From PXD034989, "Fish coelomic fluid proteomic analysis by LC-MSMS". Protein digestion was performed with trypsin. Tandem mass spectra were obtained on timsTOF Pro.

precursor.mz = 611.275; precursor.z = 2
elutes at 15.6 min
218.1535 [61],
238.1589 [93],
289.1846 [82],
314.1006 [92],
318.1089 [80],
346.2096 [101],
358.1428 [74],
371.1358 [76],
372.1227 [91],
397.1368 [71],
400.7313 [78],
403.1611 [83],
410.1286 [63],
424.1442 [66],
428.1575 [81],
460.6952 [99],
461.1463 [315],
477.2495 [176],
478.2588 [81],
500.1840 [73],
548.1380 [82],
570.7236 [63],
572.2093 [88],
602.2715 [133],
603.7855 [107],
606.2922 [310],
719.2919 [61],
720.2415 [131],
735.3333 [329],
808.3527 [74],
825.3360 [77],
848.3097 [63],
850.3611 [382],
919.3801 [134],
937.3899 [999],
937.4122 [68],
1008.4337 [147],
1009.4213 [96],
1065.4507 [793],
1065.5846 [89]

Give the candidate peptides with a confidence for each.
GVGASDEEMGAAK
Assignment confidence: almost certain

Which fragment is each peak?
218.1535 (y(2)+), 289.1846 (y(3)+), 346.2096 (y(4)+), 477.2495 (y(5)+), 602.2715 (p-H2O++), 606.2922 (y(6)+), 735.3333 (y(7)+), 850.3611 (y(8)+), 919.3801 (y(9)-H2O+), 937.3899 (y(9)+), 1008.4337 (y(10)+), 1065.4507 (y(11)+)